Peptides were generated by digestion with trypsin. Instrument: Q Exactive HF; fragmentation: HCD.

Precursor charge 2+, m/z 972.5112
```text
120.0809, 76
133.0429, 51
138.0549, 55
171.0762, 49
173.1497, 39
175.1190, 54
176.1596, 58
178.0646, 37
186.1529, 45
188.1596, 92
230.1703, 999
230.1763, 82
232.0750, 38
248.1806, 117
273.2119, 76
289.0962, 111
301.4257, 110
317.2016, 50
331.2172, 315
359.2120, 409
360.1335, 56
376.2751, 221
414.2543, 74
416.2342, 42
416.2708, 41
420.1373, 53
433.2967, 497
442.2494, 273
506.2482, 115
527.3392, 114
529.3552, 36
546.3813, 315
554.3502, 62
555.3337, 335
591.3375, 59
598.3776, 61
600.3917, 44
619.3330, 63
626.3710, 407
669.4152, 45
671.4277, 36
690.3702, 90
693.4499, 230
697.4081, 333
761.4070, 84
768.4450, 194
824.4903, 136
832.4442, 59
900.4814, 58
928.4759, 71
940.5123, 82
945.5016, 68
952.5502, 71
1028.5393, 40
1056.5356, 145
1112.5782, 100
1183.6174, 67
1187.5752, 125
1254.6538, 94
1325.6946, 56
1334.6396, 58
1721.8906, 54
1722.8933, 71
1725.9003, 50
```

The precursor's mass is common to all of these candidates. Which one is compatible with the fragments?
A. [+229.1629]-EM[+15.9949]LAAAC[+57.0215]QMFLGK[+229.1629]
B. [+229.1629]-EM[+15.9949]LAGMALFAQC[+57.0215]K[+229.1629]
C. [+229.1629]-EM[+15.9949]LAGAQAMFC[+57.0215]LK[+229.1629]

A; [+229.1629]-EM[+15.9949]LAAAC[+57.0215]QMFLGK[+229.1629].

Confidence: confident, 99%
Ion assignments: 376.2751: y1, 433.2967: y2, 546.3813: y3, 693.4499: y4, 824.4903: y5, 952.5502: y6, 1112.5782: y7, 1183.6174: y8, 1254.6538: y9, 1325.6946: y10, 359.2120: b1, 506.2482: b2, 619.3330: b3, 690.3702: b4, 761.4070: b5, 832.4442: b6, 416.2708: y2-NH3, 529.3552: y3-NH3, 442.2494: b2-CH4SO, 555.3337: b3-CH4SO, 626.3710: b4-CH4SO, 697.4081: b5-CH4SO, 768.4450: b6-CH4SO, 928.4759: b7-CH4SO, 1056.5356: b8-CH4SO, 1187.5752: b9-CH4SO, 1334.6396: b10-CH4SO, 331.2172: a1, 591.3375: a3, 940.5123: precursor-CH4SO++, 360.1335: AC[+57.0215]Q internal, 420.1373: C[+57.0215]QM internal, 120.0809: immonium F, 133.0429: immonium C(cam), 230.1703: intact tag